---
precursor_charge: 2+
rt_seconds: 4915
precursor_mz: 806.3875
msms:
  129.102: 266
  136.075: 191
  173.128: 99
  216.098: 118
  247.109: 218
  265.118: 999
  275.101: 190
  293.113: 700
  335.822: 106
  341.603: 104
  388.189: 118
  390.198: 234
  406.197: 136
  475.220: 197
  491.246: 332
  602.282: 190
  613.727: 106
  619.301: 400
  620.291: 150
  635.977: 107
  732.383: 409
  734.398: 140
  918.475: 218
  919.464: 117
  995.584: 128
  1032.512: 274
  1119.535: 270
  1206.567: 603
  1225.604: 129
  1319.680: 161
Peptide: EYISSNWIQTNEK
Probability: 99%
Mods: none
Mass error: +1.7 ppm
From protein: Alpha-1,4 glucan phosphorylase (BATR1942_13275, A0ABM5M046)
Position in protein: 42-54
Organism: Bacillus atrophaeus
Neutral mass: 1610.760 Da
Order not shown by the fragments: E1-Y2, N11-K13
Peak annotations:
265.118 a2
293.113 b2
1206.567 y10
732.383 y6
619.301 y5
491.246 y4
1032.512 y8
1119.535 y9
129.102 y1-H2O
390.198 y3
918.475 y7
475.220 b4-H2O
136.075 Imm-Y
602.282 y5-NH3
275.101 b2-H2O
1319.680 y11
406.197 b3
388.189 b3-H2O
216.098 int TN

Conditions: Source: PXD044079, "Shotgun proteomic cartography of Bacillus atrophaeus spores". This one is from Bacillus atrophaeus ATCC 9372. Spore proteins briefly migrated on SDS-PAGE, excised as a single band, trypsin digested, and analysed by LC-MS/MS on a Q Exactive HF. Experimental condition: strain: ATCC 9372; material: spores; extract: SDS-PAGE single band, trypsin digest. Peptides were generated by digestion with trypsin. Mass spectrometer used: Q Exactive HF.